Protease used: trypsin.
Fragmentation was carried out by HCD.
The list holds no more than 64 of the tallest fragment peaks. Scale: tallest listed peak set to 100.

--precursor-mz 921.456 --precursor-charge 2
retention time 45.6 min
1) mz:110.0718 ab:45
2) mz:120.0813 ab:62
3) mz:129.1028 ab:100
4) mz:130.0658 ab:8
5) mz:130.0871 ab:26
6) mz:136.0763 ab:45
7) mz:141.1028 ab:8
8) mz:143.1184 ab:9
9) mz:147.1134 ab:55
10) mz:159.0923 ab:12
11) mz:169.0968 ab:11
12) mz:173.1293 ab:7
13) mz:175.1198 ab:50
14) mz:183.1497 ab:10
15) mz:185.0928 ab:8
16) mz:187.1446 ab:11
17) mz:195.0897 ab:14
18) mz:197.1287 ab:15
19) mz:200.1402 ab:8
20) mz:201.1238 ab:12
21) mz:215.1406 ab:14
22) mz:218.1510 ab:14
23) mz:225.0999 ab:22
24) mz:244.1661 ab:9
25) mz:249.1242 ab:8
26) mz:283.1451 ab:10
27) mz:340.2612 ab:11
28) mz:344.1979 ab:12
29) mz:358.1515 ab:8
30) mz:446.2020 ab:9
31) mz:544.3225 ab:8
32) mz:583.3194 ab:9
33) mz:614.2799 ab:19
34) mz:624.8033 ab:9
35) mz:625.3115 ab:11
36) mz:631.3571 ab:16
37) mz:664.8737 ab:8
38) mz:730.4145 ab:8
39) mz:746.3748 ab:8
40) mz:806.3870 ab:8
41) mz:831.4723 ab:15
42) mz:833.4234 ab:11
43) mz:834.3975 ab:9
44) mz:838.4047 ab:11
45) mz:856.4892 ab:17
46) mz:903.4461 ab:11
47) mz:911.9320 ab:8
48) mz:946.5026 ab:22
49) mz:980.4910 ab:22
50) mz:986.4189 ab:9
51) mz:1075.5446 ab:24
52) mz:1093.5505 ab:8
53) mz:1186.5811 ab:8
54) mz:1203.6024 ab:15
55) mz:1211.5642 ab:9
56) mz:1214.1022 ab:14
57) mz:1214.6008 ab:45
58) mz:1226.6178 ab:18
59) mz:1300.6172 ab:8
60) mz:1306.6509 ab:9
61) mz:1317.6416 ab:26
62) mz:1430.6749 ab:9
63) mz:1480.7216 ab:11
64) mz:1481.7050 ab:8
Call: ITFYNQEDTVTNQLR
Probability correct: 0.99
Elemental formula: C80H124N22O28
Calculated mass: 1840.8955 Da
Intensity explained: 34%
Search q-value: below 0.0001
Precursor neutral mass: 1840.897 Da
Ions assigned: 175.1198: y1 +R | 631.3571: y5 | 730.4145: y6 +V | 831.4723: y7 +T | 946.5026: y8 +D | 1075.5446: y9 +E | 1203.6024: y10 +Q | 1317.6416: y11 +N | 1480.7216: y12 +Y | 215.1406: b2 +IT | 1211.5642: b10 | 1186.5811: y10-NH3 | 1300.6172: y11-NH3 | 197.1287: b2-H2O | 344.1979: b3-H2O | 187.1446: a2 | 120.0813: F immonium | 136.0763: Y immonium